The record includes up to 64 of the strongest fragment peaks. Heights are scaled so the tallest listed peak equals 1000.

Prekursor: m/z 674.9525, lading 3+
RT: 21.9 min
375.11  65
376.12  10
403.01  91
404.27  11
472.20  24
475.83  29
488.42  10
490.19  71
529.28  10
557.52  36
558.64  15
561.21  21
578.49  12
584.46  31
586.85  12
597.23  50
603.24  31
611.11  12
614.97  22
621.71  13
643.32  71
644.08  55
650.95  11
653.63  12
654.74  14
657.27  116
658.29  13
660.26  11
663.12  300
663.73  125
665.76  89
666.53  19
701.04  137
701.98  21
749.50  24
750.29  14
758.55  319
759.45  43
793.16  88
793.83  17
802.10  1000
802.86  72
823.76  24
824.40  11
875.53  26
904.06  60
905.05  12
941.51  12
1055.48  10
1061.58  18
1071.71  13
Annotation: {"y8++": 475.83, "y9++ +Y": 557.52, "y10++ +D": 614.97, "y11++ +G": 643.32, "y12++ +D": 701.04, "y13++ +D": 758.55, "y14++ +S": 802.10, "y15++ +F": 875.53, "y16++ +G": 904.06, "y13-H2O++": 749.50, "b4-H2O": 403.01, "b5-H2O": 490.19, "b15-H2O++": 823.76, "y14-H2O++ or y14-NH3++": 793.16}
Plausible peptides:
1) ESGFSDDGDYSDKNM(ox)IAR: 0.99
PTMs: oxidation on M15 | Formula: C82H123N23O35S | Calculated mass: 2021.8273 Da | Precursor error: +4.2 ppm | Intensity explained: 60% | Bond coverage: 9 of 17 | Observed mass: 2021.836 Da

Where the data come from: The specimen is from Trypanosoma brucei. The study examines whether the Trypanosoma brucei zinc-finger protein UMSBP2 acts as a chromatin remodeler. Proteins binding UMSBP2 were captured from cell lysate on an affinity column carrying UMSBP2, eluted with high salt, separated by SDS-PAGE, and gel bands were identified by LC-MS/MS. Sample details: material: cell lysate; treatment: affinity pull-down with TbUMSBP2 bait; extract: high-salt eluate, SDS-PAGE gel band, tryptic digest. Enzyme: trypsin. The mass spectrometer used was LTQ Orbitrap, with CID as the fragmentation method. Fragment tolerance: 0.5 m/z.